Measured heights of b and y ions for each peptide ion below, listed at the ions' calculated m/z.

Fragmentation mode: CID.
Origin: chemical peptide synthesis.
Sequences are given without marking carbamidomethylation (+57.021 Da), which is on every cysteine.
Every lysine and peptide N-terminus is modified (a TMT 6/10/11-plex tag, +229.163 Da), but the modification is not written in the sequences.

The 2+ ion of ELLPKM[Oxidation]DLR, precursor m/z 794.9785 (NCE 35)
288.203	75	y(2)
359.213	9	b(1)
403.230	1	y(3)
472.297	17	b(2)
502.792	3	y(6)++
559.334	1	y(7)++
585.381	32	b(3)
615.876	10	y(8)++
651.381	3	b(7)++
707.923	4	b(8)++
1004.576	25	y(6)
1039.692	2	b(5)
1117.660	9	y(7)
1186.727	2	b(6)
1230.744	8	y(8)
1301.754	100	b(7)
1414.838	6	b(8)

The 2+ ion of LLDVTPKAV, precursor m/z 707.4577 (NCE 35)
343.254	22	b(1)
456.338	15	b(2)
546.381	2	y(3)
571.365	100	b(3)
613.400	31	b(7)++
643.434	55	y(4)
648.918	41	b(8)++
670.434	22	b(4)
744.482	29	y(5)
771.481	29	b(5)
843.550	74	y(6)
958.577	25	y(7)
1071.661	27	y(8)

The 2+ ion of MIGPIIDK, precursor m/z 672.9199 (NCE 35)
359.239	2	y(4)++
361.211	54	b(1)
376.276	100	y(1)
407.765	2	y(5)++
474.295	55	b(2)
491.303	18	y(2)
492.818	4	y(7)++
531.316	36	b(3)
604.387	15	y(3)
628.369	2	b(4)
717.471	2	y(4)
741.453	12	b(5)
814.524	34	y(5)
854.537	13	b(6)
871.545	67	y(6)
969.564	75	b(7)
984.629	42	y(7)

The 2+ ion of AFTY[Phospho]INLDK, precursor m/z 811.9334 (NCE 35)
301.207	19	b(1)
359.718	3	y(4)++
376.276	99	y(1)
448.276	22	b(2)
491.303	19	y(2)
549.323	12	b(3)
604.387	17	y(3)
661.833	4	y(8)++
718.430	24	y(4)
792.353	14	b(4)
831.514	13	y(5)
905.437	14	b(5)
1019.480	13	b(6)
1074.543	8	y(6)
1132.564	18	b(7)
1175.591	29	y(7)
1247.591	100	b(8)
1322.660	30	y(8)

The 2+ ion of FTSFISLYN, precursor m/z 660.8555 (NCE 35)
296.124	40	y(2)
377.239	2	b(1)
409.208	7	y(3)
478.286	2	b(2)
496.240	27	y(4)
565.318	4	b(3)
609.324	9	y(5)
712.387	7	b(4)
825.471	36	b(5)
912.503	18	b(6)
1025.587	100	b(7)
1188.650	11	b(8)

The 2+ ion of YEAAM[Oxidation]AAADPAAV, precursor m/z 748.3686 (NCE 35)
357.213	29	y(4)
472.240	24	y(5)
543.277	9	y(6)
614.314	6	y(7)
664.350	3	b(4)
685.352	18	y(8)
811.386	9	b(5)
882.423	12	b(6)
953.460	21	b(7)
1024.497	62	b(8)
1139.524	100	b(9)